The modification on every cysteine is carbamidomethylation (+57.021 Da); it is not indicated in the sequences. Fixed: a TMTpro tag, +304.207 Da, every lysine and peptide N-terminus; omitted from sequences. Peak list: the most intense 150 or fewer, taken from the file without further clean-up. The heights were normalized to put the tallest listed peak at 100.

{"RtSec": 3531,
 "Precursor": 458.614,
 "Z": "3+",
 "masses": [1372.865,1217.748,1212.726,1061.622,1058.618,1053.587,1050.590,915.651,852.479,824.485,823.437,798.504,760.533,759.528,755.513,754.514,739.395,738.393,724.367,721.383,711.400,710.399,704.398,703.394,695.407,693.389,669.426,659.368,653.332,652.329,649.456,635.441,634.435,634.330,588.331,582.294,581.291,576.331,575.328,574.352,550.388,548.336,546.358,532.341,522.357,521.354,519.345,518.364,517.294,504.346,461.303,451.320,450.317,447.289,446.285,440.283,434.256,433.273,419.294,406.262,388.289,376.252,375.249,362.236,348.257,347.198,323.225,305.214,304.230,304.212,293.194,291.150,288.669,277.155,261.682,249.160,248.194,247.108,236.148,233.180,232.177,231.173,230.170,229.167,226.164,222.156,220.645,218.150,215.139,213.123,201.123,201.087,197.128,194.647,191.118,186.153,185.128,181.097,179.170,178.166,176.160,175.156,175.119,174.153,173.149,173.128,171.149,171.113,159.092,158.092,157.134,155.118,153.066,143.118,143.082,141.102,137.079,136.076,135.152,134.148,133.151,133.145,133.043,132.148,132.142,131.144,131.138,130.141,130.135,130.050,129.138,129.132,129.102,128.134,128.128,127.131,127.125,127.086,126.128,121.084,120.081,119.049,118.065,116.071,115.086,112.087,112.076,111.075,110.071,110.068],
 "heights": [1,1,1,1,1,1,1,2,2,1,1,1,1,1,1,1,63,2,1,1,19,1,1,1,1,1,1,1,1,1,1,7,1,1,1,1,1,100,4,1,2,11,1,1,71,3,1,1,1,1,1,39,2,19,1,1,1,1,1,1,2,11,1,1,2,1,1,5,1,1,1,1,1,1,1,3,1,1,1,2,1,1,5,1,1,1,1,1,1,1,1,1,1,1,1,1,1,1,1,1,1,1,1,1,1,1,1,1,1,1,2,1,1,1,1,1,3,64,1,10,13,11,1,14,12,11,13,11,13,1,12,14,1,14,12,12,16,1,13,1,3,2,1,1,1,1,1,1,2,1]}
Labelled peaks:
126.128  tag reporter
127.125  tag reporter
127.131  tag reporter
128.128  tag reporter
128.134  tag reporter
129.132  tag reporter
129.138  tag reporter
130.135  tag reporter
130.141  tag reporter
131.138  tag reporter
131.144  tag reporter
132.142  tag reporter
132.148  tag reporter
133.145  tag reporter
133.151  tag reporter
134.148  tag reporter
135.152  tag reporter
136.076  imm. Y
137.079  imm. Y isotope
157.134  internal IA-CO
185.128  internal IA
201.087  internal AE
226.164  y1++
249.160  internal YI-CO
261.682  y2++
277.155  internal YI
305.214  tag ion
348.257  a1
376.252  b1
419.294  a2
447.289  b2
451.320  y1
504.346  y2-H2O
522.357  y2
548.336  a3
576.331  b3
635.441  y3
711.400  a4
721.383  b4-H2O
739.395  b4
798.504  y4
824.485  a5
852.479  b5
Ranking:
1. AAEYIAK (confidence 99%)
PTMs: only the fixed ones | Chemical formula: C51[13C]14H106N10[15N]4O17 | Matched intensity: 89% | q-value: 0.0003 | Neutral mass: 1372.820 Da | Residues the ladder does not order: none

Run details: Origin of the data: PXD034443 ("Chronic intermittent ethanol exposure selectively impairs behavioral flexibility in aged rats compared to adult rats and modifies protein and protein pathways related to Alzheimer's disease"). The material is from Rattus norvegicus. Sample details: material: hippocampus; time: young adult (8 weeks old at start); tmt mix: ethanol gavage and water gavage rats; fraction: 4. The digest was prepared with trypsin. Instrument | Q Exactive HF.